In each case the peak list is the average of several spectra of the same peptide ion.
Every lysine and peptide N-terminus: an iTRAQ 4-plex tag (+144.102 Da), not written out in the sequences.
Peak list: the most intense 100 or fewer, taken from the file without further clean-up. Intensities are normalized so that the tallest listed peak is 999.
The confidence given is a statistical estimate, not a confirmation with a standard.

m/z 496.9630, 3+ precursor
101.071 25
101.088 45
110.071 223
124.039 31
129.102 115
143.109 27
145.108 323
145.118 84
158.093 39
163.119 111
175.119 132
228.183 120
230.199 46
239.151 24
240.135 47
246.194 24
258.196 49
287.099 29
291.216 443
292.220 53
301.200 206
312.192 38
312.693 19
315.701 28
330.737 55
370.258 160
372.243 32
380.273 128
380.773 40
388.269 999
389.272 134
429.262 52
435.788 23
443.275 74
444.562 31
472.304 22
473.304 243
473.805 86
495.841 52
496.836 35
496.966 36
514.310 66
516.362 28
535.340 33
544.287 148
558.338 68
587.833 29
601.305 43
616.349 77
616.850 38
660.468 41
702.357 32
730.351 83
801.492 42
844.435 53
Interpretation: LGGGDGEVKPK
Certainty: very strong, 99%
Modifications: only the fixed ones; Elemental formula: C57[13C]9H113N16[15N]3O19; Explained intensity: 66%; Bond coverage: 9 of 10; Order not shown by the fragments: none
Peaks accounted for: 145.11 [whole tag]; 230.20 [a1]; 258.20 [b1]; 287.10 [internal GGGD]; 291.22 [y1]; 292.22 [y1 13C]; 330.74 [y3++]; 370.26 [y2-H2O]; 380.27 [y4++]; 380.77 [y4++ 13C]; 388.27 [y2]; 389.27 [y2 13C]; 429.26 [b4]; 435.79 [y5-H2O++]; 473.30 [y6++]; 473.81 [y6++ 13C]; 496.97 [precursor+++]; 544.29 [b5]; 558.34 [internal GEVK]; 587.83 [y9++]; 601.31 [b6]; 616.35 [y10++]; 616.85 [y10++ 13C]; 660.47 [y3]; 702.36 [a7]; 730.35 [b7]

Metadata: The sample was taken from Arabidopsis thaliana. The fragmentation method was HCD.